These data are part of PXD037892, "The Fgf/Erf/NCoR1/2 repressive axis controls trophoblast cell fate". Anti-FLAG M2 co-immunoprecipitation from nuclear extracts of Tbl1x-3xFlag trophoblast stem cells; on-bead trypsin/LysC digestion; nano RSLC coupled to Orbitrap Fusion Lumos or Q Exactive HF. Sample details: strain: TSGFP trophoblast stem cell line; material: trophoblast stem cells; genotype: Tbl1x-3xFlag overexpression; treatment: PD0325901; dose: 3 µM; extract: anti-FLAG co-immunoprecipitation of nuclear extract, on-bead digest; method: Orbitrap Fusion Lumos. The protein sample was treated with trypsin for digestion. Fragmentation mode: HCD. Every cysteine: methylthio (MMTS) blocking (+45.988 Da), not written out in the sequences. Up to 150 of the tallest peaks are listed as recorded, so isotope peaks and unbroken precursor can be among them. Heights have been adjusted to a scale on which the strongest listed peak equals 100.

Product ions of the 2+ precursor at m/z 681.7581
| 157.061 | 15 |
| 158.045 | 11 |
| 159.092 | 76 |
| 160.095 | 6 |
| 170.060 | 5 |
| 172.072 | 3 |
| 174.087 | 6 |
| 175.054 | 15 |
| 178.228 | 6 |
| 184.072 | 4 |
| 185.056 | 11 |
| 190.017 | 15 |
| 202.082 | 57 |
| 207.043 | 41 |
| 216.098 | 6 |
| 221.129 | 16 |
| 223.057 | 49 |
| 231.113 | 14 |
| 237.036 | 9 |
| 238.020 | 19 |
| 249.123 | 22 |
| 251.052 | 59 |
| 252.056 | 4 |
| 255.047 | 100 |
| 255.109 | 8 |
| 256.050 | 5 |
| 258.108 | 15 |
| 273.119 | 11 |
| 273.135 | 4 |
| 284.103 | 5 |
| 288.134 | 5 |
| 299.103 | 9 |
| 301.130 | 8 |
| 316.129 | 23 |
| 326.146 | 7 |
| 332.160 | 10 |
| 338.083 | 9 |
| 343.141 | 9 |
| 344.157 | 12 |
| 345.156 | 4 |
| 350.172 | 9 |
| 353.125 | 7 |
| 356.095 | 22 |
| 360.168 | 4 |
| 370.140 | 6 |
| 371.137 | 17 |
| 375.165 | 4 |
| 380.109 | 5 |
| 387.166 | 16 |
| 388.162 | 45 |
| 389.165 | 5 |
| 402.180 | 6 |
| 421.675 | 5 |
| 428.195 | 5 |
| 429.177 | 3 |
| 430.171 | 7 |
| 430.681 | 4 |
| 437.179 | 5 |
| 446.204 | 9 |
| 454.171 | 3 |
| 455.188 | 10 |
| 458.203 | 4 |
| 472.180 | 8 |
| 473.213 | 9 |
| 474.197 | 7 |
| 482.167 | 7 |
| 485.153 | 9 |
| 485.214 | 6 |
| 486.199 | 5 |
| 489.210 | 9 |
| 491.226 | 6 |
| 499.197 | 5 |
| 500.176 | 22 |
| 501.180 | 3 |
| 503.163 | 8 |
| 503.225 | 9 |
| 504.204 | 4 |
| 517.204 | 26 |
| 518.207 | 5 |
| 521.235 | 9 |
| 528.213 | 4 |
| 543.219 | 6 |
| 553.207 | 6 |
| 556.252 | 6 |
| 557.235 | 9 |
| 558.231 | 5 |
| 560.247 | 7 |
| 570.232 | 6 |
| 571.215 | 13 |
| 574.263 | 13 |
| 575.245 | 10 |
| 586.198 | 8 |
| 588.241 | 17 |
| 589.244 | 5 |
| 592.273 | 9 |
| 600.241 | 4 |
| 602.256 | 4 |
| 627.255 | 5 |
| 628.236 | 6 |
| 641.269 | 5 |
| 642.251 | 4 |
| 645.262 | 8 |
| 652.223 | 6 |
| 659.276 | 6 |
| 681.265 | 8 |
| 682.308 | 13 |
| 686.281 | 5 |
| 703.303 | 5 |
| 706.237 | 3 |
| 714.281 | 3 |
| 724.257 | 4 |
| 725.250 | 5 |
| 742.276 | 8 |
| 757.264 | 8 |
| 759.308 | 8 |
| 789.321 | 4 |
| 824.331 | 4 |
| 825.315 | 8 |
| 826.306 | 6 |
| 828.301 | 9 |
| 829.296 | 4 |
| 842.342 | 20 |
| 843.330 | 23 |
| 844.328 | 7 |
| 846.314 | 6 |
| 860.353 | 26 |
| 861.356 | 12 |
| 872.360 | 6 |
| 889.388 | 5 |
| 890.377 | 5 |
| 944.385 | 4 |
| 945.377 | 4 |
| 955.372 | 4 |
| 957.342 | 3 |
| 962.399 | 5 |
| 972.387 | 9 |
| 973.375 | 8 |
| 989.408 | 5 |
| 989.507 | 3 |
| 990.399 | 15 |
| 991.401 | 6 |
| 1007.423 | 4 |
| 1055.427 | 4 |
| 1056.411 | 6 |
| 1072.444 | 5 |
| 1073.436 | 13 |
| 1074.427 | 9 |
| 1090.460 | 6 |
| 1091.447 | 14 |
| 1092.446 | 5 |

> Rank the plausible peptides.
SNWEAGNTFTCS 99%

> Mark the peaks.
* 255.047 = y2
* 356.095 = y3
* 503.163 = y4
* 846.314 = y8
* 202.082 = b2
* 388.162 = b3
* 517.204 = b4
* 588.241 = b5
* 645.262 = b6
* 759.308 = b7
* 860.353 = b8
* 1007.423 = b9
* 237.036 = y2-H2O
* 338.083 = y3-H2O
* 485.153 = y4-H2O
* 586.198 = y5-H2O
* 757.264 = y7-H2O
* 828.301 = y8-H2O
* 957.342 = y9-H2O
* 184.072 = b2-H2O
* 185.056 = b2-NH3
* 371.137 = b3-NH3
* 499.197 = b4-H2O
* 500.176 = b4-NH3
* 570.232 = b5-H2O
* 571.215 = b5-NH3
* 627.255 = b6-H2O
* 628.236 = b6-NH3
* 742.276 = b7-NH3
* 842.342 = b8-H2O
* 843.330 = b8-NH3
* 989.408 = b9-H2O
* 990.399 = b9-NH3
* 1090.460 = b10-H2O
* 1091.447 = b10-NH3
* 174.087 = a2
* 360.168 = a3
* 489.210 = a4
* 560.247 = a5
* 172.072 = int. GN
* 216.098 = int. NT
* 221.129 = int. TF-CO
* 223.057 = int. TC-CO
* 231.113 = int. TF-H2O
* 249.123 = int. TF
* 251.052 = int. TC
* 255.109 = int. GNT-H2O
* 258.108 = int. EAG
* 273.119 = int. GNT
* 273.135 = int. NW-CO
* 288.134 = int. WE-CO
* 301.130 = int. NW
* 316.129 = int. WE
* 332.160 = int. TFT-H2O
* 344.157 = int. AGNT
* 350.172 = int. TFT
* 387.166 = int. WEA
* 430.171 = int. NWE
* 159.092 = imm(W)
* 160.095 = imm(W) isotope
* 252.056 = int. TC isotope
* 256.050 = y2 isotope
* 389.165 = b3 isotope
* 501.180 = b4-NH3 isotope
* 518.207 = b4 isotope
* 589.244 = b5 isotope
* 844.328 = b8-NH3 isotope
* 861.356 = b8 isotope
* 991.401 = b9-NH3 isotope
* 1092.446 = b10-NH3 isotope

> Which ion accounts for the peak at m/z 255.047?
Ion: y2. m/z: 255.047. Corresponds to the last 2 residues (CS), charge 1+.